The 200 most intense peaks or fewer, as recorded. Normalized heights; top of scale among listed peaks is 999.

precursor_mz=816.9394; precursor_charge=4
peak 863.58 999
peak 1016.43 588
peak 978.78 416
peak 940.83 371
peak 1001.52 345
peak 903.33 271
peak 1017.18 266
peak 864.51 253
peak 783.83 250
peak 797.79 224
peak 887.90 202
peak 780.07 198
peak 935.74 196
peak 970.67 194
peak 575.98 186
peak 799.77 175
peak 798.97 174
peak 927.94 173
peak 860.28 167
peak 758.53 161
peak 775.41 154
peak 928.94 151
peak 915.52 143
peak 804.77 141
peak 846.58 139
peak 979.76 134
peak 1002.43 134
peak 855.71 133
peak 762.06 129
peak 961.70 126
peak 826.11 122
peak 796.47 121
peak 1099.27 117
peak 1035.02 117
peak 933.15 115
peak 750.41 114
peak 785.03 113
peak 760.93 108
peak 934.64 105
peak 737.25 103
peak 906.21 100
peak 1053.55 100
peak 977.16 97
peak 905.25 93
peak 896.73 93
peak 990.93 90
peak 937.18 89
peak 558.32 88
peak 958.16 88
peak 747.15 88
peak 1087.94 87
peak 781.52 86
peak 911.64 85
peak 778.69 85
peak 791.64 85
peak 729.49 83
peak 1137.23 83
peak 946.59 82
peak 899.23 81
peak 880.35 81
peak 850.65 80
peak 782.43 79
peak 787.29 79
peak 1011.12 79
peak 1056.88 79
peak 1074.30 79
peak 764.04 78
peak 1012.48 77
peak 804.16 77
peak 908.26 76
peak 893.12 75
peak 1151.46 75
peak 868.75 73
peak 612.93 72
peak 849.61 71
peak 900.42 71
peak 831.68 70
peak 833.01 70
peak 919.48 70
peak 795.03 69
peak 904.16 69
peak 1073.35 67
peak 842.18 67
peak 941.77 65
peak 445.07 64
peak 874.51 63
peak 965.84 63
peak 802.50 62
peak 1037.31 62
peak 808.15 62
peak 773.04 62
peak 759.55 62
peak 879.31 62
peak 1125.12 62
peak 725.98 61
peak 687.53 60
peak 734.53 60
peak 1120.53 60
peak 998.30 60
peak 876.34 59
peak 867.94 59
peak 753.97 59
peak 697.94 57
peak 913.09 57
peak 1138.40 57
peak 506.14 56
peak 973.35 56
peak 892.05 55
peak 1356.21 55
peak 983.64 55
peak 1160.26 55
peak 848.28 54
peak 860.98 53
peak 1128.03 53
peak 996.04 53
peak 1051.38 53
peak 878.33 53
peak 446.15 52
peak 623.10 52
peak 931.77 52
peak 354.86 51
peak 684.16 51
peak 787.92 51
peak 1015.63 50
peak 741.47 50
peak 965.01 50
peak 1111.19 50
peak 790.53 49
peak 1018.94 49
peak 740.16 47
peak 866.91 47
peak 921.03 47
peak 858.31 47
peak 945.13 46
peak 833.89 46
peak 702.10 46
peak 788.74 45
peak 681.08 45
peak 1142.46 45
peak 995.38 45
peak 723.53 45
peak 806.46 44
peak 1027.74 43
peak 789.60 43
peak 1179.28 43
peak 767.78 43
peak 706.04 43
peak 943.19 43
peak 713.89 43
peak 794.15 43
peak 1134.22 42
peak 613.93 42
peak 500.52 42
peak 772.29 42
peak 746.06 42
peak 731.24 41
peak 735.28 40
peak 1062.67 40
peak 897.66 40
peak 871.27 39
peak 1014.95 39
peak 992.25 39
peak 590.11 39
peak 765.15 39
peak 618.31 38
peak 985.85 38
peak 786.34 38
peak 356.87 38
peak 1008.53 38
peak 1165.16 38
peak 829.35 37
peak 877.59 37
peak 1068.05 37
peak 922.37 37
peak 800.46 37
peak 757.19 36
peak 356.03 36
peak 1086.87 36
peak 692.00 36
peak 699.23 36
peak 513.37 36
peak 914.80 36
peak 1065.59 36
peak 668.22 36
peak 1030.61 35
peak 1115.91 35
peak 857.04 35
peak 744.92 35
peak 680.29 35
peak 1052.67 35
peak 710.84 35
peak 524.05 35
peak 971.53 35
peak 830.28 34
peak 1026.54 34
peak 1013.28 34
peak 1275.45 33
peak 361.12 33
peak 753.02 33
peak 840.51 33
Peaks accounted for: 558.32 b5+; 758.53 y13++; 802.50 b7+; 860.28 y23+++; 863.58 y15++; 903.33 y24+++; 915.52 b8+; 927.94 y16++; 940.83 y25+++; 978.78 y26+++; 1001.52 y17++; 1053.55 y18++
Rank 1: AFLLIEDLTGSCFEPLPQGLLLHELPDRK
Estimated confidence: 99%
Alternatives: nothing close
Mods: none
Formula: C150H238N36O43S
Calculated monoisotopic mass: 3263.7264 Da
Intensity explained: 19%
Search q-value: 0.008
Observed mass: 3263.728 Da
Order not shown by the fragments: A1-L3, T9-S11, P15-L16, P17-K29

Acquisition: Peptides were generated by digestion with trypsin. The spectra were recorded with CID fragmentation. The fragment scans are low resolution (about ±0.5 m/z).